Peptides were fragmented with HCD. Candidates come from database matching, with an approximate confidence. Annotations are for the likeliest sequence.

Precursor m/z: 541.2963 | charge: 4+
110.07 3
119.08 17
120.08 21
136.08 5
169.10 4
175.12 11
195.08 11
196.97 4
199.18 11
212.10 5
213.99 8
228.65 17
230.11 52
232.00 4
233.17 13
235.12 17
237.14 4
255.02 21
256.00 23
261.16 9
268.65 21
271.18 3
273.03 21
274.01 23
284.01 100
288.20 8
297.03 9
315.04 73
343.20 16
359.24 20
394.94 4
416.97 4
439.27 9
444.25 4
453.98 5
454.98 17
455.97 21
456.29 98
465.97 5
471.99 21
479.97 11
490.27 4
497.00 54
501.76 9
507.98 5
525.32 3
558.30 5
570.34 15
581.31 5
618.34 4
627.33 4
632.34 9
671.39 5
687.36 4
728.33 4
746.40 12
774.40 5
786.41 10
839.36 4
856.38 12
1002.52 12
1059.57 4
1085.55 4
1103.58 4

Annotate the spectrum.
ion	m/z
y1	175.12
y2	288.20
y3	359.24
y4	456.29
y4^2	228.65
y5	570.34
y6	671.39
y7	786.41
y10	1103.58
y15^3	558.30
b2	230.11
b3	343.20
b4	490.27
b9	1059.57
b11^2	632.34
b13^2	746.40
y2-NH3	271.18
y4-NH3	439.27
b2-H2O	212.10
imm H	110.07
imm F	120.08

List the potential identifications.
TQIFPHVVHGFLDTNPAIR - confident, 99%

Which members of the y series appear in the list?
y1, y2, y3, y4, y5, y6, y7, y10 and y15.

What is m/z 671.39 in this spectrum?
The peak at m/z 671.39 is the ion y6, which here means the last 6 residues (TNPAIR), charge 1+.

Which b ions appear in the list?
b2, b3, b4, b9, b11 and b13.

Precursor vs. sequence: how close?
Computed m/z 541.2931, giving +5.9 ppm error.